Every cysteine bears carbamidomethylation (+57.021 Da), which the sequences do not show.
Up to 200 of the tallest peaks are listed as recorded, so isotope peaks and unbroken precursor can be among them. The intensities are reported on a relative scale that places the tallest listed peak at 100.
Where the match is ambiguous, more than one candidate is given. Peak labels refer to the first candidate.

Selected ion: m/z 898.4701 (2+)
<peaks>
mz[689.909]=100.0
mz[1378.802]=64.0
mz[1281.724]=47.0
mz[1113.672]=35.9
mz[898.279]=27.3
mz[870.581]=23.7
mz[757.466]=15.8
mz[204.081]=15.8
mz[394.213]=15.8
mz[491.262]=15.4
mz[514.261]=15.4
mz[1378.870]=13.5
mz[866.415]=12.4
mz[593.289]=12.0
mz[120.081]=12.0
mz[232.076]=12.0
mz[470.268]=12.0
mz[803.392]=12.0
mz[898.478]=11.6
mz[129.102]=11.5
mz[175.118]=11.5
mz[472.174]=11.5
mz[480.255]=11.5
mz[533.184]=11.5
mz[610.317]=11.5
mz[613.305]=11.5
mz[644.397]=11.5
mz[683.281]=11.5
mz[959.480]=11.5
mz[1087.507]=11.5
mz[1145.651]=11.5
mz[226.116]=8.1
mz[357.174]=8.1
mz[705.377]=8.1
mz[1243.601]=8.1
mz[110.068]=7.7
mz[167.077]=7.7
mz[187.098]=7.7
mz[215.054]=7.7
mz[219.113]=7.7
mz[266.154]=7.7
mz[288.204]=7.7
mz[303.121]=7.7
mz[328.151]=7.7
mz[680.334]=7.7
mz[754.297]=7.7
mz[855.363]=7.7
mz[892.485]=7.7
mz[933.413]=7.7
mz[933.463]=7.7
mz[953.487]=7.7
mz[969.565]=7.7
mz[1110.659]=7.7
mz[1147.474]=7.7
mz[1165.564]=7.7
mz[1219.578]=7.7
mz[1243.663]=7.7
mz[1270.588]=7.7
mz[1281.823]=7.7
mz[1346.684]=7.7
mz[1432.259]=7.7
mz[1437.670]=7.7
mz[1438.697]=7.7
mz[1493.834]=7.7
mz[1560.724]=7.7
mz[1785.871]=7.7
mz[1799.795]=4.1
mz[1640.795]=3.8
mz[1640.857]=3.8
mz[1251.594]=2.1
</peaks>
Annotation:
175.12,y1
204.08,a2
232.08,b2
288.20,y2
514.26,y4-17
683.28,b7
689.91,y13^2
757.47,y6
898.48,prec^2
1113.67,y10
1378.80,y13
1493.83,y14
Suggested sequence: ACADPPAGSVILLENLR
Assignment confidence: 0.90
Runners-up: none
Mass error: -2.3 ppm
Explained intensity: 34%
Neutral mass: 1794.926 Da

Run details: The sample originates from Cyprinus carpio. The protease used was trypsin. Measured on TripleTOF 5600.